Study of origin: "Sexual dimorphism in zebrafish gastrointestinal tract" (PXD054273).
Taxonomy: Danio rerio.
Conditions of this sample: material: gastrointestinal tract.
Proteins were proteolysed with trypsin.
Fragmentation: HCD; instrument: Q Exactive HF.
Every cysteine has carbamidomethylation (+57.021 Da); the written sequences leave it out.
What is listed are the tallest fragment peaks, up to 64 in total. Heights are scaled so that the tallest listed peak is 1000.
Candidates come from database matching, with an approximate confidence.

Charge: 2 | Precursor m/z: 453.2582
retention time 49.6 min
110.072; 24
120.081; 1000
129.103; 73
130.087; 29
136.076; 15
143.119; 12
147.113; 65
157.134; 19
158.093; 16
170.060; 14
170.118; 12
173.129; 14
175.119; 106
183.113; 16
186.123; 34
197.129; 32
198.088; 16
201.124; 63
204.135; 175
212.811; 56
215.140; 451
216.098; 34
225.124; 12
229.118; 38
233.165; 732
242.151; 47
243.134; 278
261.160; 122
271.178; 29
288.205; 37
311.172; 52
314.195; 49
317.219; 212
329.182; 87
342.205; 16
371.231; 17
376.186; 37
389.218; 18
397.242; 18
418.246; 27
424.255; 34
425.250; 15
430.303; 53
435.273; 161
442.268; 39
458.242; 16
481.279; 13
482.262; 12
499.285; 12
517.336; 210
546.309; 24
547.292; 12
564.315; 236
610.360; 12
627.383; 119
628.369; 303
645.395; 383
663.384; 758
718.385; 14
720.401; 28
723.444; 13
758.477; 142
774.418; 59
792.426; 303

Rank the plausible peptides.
{"LEVEFIR": "very high"}

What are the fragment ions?
120.081	imm(F)
158.093	y1-NH3
175.119	y1
201.124	int. EV-CO
215.140	a2
225.124	b2-H2O
229.118	int. EV
243.134	b2
271.178	y2-NH3
288.205	y2
342.205	b3
376.186	int. VEF
418.246	y3-NH3
435.273	y3
546.309	y4-H2O
547.292	y4-NH3
564.315	y4
663.384	y5
774.418	y6-H2O
792.426	y6
Probable second peptide in the scan: FLQSILGK, charge 2, m/z 453.28; its peaks: y1 147.113, y2 204.135, b2 261.160, y3 317.219, b3 389.218, y4 430.303, y5 517.336, y6 645.395, y7 758.477